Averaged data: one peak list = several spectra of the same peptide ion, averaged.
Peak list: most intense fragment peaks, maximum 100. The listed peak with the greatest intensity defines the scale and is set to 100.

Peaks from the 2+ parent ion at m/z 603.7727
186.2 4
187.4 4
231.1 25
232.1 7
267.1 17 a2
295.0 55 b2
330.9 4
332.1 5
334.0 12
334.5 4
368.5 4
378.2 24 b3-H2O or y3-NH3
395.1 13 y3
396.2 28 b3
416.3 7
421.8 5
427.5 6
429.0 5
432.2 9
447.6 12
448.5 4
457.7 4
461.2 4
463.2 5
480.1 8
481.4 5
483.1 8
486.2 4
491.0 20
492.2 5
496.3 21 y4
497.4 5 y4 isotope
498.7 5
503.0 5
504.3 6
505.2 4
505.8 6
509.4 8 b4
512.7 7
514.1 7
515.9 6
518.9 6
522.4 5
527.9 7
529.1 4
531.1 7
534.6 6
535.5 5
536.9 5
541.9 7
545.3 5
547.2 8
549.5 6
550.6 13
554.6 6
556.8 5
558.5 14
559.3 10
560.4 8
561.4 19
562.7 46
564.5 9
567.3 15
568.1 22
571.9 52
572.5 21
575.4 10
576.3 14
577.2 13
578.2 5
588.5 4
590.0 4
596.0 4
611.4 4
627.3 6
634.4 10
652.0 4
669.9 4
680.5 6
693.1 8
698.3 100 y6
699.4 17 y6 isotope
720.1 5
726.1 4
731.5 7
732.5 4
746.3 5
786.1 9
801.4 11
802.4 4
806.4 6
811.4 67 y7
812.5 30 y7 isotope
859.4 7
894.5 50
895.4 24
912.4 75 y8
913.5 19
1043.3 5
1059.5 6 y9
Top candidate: M(ox)FTISDTTM(ox)K
Conf.: very high
Modified residues: oxidation on M1 and oxidation on M9
Cleavages seen: 6 of 9
Protein: Actin-depolymerizing factor gmf1 (gmf1, O13808)
Location: 7-16
Protein's organism: Schizosaccharomyces pombe
Order not shown by the fragments: S5-D6, T8-K10

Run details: Organism: Schizosaccharomyces pombe. Method used for fragmentation: CID. MS2 resolution: low (0.5 m/z tolerance).